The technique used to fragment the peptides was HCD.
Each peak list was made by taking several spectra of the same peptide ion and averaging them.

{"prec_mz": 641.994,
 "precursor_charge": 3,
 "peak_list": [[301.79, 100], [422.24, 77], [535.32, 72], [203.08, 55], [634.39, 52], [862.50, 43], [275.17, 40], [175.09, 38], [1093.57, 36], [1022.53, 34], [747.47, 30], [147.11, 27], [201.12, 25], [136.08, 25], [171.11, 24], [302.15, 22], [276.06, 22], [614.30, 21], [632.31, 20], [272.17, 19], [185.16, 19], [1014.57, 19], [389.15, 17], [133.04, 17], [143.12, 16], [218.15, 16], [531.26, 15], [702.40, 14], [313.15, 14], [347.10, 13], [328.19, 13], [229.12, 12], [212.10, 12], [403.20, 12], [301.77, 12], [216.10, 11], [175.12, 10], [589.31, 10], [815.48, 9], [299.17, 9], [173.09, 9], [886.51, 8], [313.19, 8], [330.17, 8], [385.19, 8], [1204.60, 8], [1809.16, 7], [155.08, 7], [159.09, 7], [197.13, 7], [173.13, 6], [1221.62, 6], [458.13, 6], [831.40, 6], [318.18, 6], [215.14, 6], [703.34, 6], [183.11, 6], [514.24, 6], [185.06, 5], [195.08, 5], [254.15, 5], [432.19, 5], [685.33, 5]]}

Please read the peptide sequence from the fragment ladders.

The neutral mass is 1922.960 Da for the 3+ precursor at m/z 641.994.

y series, reading in from the C-terminus, initial value water plus a proton (19.018):
y1 147.11: +128.09 = K
y2 218.15: +71.04 = A
y3 275.17: +57.02 = G
y4 422.24: +147.07 = F
y5 535.32: +113.08 = L/I
y6 634.39: +99.07 = V
y7 747.47: +113.08 = L/I
y8 862.50: +115.03 = D
y? 1022.53: +160.03 = tentatively C + G, order unknown
y? 1093.57: +71.04 = A
y? 1221.62: +128.05 = Q
Taking the last y ion from MH+ leaves 702.35 = a gap of unknown composition

The b ions, taken from the N-terminus, build up from a proton (1.007):
b2 203.08: +202.07 = tentatively A + M, or C + V, or D + S, order unknown
b3 302.15: +99.07 = V
b4 403.20: +101.05 = T
b5 531.26: +128.06 = Q
b6 632.31: +101.05 = T
b7 703.34: +71.03 = A
b8 831.40: +128.06 = Q

These singly charged ions give only part of the sequence: <gap 202.07>VTQTAQA<gap 160.03>DLVLFGAK. Leu and Ile weigh the same, so both are written L.

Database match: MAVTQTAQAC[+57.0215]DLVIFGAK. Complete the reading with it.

Gap 202.07 -> MA (202.078)
Gap 160.03 -> C[+57.0215] (160.031)
Its calculated mass is 1922.959 Da, and the precursor gives 1922.960.

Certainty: high, 99%
Peak identities:
133.04  Imm-C(cam)
143.12  AV-CO internal
147.11  y1
155.08  TA-H2O internal
171.11  AV internal
173.09  TA internal
175.09  a2
201.12  y2-NH3
203.08  b2
218.15  y2
229.12  DL internal
275.17  y3
276.06  C[+57.0215]D internal
302.15  b3
318.18  IFG internal
328.19  DLV internal
347.10  AC[+57.0215]D internal
385.19  b4-H2O
389.15  C[+57.0215]DL internal
403.20  b4
422.24  y4
514.24  b5-NH3
531.26  b5
535.32  y5
614.30  b6-H2O
632.31  b6
634.39  y6
685.33  b7-H2O
703.34  b7
747.47  y7
831.40  b8
862.50  y8
1022.53  y9
1093.57  y10
1204.60  y11-NH3
1221.62  y11